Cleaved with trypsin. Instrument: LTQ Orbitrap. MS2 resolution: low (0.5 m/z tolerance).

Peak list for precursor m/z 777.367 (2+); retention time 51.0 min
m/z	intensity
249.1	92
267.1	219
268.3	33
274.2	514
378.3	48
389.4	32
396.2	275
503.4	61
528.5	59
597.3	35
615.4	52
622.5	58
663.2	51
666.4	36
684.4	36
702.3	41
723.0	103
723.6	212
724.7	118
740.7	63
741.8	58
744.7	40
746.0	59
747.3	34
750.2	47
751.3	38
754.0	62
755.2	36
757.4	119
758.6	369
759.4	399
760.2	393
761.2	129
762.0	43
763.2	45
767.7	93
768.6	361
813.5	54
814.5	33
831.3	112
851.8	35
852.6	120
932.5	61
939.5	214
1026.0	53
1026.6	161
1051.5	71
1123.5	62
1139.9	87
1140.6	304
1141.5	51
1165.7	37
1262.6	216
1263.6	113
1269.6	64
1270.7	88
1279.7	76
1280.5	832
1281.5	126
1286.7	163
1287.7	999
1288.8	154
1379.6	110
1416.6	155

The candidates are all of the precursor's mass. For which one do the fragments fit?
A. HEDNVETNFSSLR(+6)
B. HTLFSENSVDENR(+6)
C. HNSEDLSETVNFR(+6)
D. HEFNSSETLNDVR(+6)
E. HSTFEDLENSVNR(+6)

D, which is HEFNSSETLNDVR(+6).

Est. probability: 99%
Fragment matches:
- y5, 622.5
- y6, 723.6
- y7, 852.6
- y8, 939.5
- y9, 1026.6
- y10, 1140.6
- y11, 1287.7
- y12, 1416.6
- b2, 267.1
- b4, 528.5
- b5, 615.4
- b6, 702.3
- b7, 831.3
- b8, 932.5
- y3-NH3, 378.3
- y10-NH3, 1123.5
- y11-H2O, 1269.6
- y11-NH3, 1270.7
- b2-H2O, 249.1
- b3-H2O, 396.2
- b5-H2O, 597.3
- b6-H2O, 684.4
- b7-H2O, 813.5
- parent-H2O 2+, 768.6
- y6 M+1, 724.7
- y11 M+1, 1288.8